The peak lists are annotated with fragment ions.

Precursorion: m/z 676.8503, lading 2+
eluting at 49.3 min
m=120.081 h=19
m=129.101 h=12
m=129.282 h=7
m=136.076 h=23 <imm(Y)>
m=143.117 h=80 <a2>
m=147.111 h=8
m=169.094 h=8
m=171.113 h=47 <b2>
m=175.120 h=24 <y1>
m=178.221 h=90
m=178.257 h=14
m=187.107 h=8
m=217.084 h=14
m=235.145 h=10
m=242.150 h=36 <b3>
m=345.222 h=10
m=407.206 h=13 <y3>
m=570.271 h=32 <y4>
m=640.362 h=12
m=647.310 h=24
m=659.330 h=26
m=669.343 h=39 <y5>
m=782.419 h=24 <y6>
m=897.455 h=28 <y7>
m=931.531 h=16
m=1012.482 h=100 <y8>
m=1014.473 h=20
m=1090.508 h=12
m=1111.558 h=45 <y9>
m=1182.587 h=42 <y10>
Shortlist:
  GIAVDDLVYMTR, 99%
Calculated mass: 1351.6806 Da
Mass error: +4.0 ppm
Share of listed intensity explained: 63%
Backbone bonds with an ion: 9 of 11
Protein: Uncharacterized protein (I4F81_000652, A0ACC3BJF0)

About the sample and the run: Sample from Pyropia haitanensis. Peptides were produced with trypsin as the protease. How were the spectra acquired? On Orbitrap Fusion Lumos, using HCD.